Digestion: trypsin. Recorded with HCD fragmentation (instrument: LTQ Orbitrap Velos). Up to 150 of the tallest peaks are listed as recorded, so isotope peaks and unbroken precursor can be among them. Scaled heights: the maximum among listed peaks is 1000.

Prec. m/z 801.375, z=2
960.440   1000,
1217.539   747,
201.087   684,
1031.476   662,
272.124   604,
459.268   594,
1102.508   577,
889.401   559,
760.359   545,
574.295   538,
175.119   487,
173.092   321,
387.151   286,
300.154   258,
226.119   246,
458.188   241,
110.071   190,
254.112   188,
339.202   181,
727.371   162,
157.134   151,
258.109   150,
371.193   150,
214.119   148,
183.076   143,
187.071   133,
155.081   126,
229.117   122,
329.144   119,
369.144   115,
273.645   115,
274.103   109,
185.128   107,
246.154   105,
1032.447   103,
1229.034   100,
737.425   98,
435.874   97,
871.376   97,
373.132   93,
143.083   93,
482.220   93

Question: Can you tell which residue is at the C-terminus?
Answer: R, arginine.

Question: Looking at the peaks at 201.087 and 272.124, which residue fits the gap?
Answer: The spacing comes out at 71.037. That corresponds to alanine (A), residue mass 71.037.

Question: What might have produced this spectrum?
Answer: EAAIDAAAEADDAAAAR [very strong, 99%]

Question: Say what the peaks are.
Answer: 960.44 [y10] | 1217.54 [y13] | 201.09 [b2] | 1031.48 [y11] | 272.12 [b3] | 459.27 [y5] | 1102.51 [y12] | 889.40 [y9] | 760.36 [y8] | 574.30 [y6] | 175.12 [y1] | 173.09 [a2] | 387.15 [internal-AEAD] | 300.15 [internal-AID] | 254.11 [b3-H2O] | 157.13 [internal-AI-CO] | 258.11 [internal-DAA] | 371.19 [internal-AAID] | 214.12 [internal-AAA] | 183.08 [b2-H2O] | 187.07 [internal-DA] | 229.12 [internal-ID] | 329.14 [internal-DAAA] | 185.13 [internal-AI] | 246.15 [y2] | 373.13 [internal-ADDA] | 143.08 [internal-AA] | 482.22 [b5-H2O]

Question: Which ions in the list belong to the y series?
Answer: y1, y2, y5, y6, y8, y9, y10, y11, y12 and y13.

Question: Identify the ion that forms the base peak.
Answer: The peak at m/z 960.440 is the ion y10, which here means the last 10 residues (AEADDAAAAR), charge 1+.

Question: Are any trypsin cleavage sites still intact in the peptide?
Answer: None present.